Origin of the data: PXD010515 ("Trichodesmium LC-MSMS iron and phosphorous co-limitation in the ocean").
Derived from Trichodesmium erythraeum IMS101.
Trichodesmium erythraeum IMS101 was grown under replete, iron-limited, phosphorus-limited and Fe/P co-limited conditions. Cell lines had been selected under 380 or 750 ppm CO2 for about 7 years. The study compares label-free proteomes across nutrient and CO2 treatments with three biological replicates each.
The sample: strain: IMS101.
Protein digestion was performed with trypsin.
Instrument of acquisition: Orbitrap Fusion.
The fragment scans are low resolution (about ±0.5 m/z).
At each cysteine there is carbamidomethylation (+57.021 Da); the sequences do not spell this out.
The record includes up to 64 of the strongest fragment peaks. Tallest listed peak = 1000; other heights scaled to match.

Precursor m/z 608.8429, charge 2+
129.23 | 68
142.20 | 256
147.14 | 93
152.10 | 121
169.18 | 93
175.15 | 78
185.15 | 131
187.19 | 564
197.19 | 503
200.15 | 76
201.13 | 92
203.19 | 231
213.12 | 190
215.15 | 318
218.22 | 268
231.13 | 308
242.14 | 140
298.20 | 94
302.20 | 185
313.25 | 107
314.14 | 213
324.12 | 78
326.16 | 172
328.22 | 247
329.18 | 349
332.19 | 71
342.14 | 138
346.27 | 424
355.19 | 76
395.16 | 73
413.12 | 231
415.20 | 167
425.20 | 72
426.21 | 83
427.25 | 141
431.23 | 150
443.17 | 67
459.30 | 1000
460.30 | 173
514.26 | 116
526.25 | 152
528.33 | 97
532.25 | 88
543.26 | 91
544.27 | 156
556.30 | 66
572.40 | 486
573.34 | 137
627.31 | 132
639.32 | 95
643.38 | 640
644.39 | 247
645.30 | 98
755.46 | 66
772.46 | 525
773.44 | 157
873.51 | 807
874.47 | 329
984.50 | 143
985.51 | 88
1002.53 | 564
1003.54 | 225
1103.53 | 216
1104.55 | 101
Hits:
* LTETEAILQAK [very high]
Modifications: none | Monoisotopic mass: 1215.6711 Da | Mass error: +0.1 ppm | Bonds covered: 10 of 10 | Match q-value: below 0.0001 | Protein match: Chromosome segregation ATPase-like protein (Tery_1497, Q115P0) | Taxon: Trichodesmium erythraeum
Peaks accounted for: 459.30: y(4), 873.51: y(8), 643.38: y(6), 187.19: a(2), 1002.53: y(9), 772.46: y(7), 197.19: b(2)-H2O, 572.40: y(5), 346.27: y(3), 329.18: y(3)-NH3, 874.47: y(8) isotope, 215.15: b(2), 218.22: y(2), 644.39: y(6) isotope, 328.22: y(3)-H2O, 1003.54: y(9) isotope, 1103.53: y(10), 460.30: y(4) isotope, 326.16: b(3)-H2O, 773.44: y(7) isotope, 984.50: y(9)-H2O, 427.25: b(4)-H2O, 573.34: y(5) isotope, 627.31: b(6)-H2O, 1104.55: y(10) isotope, 147.14: y(1), 201.13: y(2)-NH3, 200.15: y(2)-H2O, 129.23: y(1)-H2O, 556.30: b(5)-H2O, 755.46: y(7)-NH3